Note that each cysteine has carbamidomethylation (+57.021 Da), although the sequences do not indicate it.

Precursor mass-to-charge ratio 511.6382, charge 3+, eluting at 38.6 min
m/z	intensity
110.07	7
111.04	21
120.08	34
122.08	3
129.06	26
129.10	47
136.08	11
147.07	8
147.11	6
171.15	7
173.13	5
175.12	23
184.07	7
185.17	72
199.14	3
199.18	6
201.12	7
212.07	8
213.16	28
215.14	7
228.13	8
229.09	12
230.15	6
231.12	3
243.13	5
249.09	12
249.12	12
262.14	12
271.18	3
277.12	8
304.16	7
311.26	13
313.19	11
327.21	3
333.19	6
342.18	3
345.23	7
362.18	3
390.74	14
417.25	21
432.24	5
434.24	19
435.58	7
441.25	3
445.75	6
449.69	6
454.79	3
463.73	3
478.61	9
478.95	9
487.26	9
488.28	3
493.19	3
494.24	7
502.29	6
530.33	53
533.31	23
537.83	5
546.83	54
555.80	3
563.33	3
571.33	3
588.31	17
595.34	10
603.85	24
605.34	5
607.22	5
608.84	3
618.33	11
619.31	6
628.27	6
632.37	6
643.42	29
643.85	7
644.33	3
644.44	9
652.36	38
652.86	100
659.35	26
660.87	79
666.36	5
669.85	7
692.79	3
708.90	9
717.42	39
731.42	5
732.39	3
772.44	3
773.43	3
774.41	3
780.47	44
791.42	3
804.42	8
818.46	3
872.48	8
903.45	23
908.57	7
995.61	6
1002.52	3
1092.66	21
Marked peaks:
- y1 +R, 175.12
- y2 +E, 304.16
- y3 +I, 417.25
- y4 +I, 530.33
- y5 +I, 643.42
- y6 +H, 780.47
- y6++, 390.74
- y7 +K, 908.57
- y7++, 454.79
- y8 +S, 995.61
- y9 +P, 1092.66
- y9++, 546.83
- y10++ +N, 603.85
- y11++ +N, 660.87
- y12++ +L, 717.42
- y12+++, 478.61
- b2 +VL, 213.16
- b3 +N, 327.21
- b4 +N, 441.25
- b8++, 445.75
- b9++ +I, 502.29
- y9-H2O++, 537.83
- y10-NH3++, 595.34
- y11-NH3++, 652.36
- y12-NH3++, 708.90
- b8-H2O, 872.48
- a2, 185.17
- internal IE-CO, 215.14
- internal LN, 228.13
- internal NN, 229.09
- internal IE, 243.13
- internal PSK, 313.19
- internal LNN, 342.18
- internal PSKHI, 563.33
- imm(H), 110.07
- y12+++ isotope, 478.95
Interpretation: VLNNPSKHIIIER (very high, 99%)
Modifications: none
Elemental formula: C68H117N21O19
Cleavages seen: 12 of 12
From protein: Voltage-dependent L-type calcium channel subunit beta-1 (CACNB1, Q02641)
Neutral mass: 1531.893 Da

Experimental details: The biological source of the sample is Homo sapiens. These are HCD spectra.